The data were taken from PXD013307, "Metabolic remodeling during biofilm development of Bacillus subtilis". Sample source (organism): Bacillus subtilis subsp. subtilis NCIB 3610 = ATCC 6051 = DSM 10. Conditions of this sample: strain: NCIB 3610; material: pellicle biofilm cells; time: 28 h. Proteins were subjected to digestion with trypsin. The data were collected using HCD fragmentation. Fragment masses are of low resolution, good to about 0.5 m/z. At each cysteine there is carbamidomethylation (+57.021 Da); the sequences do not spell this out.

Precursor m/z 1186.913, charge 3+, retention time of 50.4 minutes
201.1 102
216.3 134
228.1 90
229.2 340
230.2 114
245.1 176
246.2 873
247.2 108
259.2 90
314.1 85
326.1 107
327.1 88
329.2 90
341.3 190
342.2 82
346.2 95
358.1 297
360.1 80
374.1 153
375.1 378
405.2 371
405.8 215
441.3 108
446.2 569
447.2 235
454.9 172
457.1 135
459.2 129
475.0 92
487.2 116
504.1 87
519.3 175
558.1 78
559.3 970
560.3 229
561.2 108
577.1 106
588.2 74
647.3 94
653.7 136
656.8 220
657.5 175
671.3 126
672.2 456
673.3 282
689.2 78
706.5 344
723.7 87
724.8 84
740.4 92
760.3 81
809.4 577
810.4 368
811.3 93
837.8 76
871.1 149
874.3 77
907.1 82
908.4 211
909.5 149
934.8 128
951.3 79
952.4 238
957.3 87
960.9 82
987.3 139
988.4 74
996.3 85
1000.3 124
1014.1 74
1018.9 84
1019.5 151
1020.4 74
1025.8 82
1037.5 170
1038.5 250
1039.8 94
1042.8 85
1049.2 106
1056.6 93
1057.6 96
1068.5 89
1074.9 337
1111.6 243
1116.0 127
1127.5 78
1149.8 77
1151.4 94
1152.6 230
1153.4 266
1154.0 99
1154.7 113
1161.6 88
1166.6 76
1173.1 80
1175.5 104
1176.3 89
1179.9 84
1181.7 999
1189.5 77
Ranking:
1. IDEETTANIGRFEGGTQTNIVCDEVHILAEAR 99%
Modifications: only the fixed ones
Formula: C149H240N44O55S
Explained intensity: 44%
Protein: Uncharacterized protein YqjE (yqjE, P54542)
Protein positions: 218-249
Species: Bacillus subtilis
Neutral mass: 3557.717 Da
Order not fixed by the main ion series: I1-D2, I9-T18, N19-I20, V21-C22, H26-I27, A31-R32
Annotated peaks:
- 246.2: y2
- 375.1: y3
- 446.2: y4
- 559.3: y5
- 809.4: y7
- 405.2: y7²⁺
- 908.4: y8
- 1037.5: y9
- 1152.6: y10
- 706.5: y12²⁺
- 229.2: b2
- 358.1: b3
- 487.2: b4
- 588.2: b5
- 689.2: b6
- 760.3: b7
- 874.3: b8
- 960.9: b18²⁺
- 1074.9: b20²⁺
- 228.1: y2-H2O
- 1019.5: y9-H2O
- 671.3: b6-H2O
- 201.1: a2
- 447.2: y4 13C
- 560.3: y5 13C
- 810.4: y7 13C
- 909.5: y8 13C
- 1020.4: y9-H2O 13C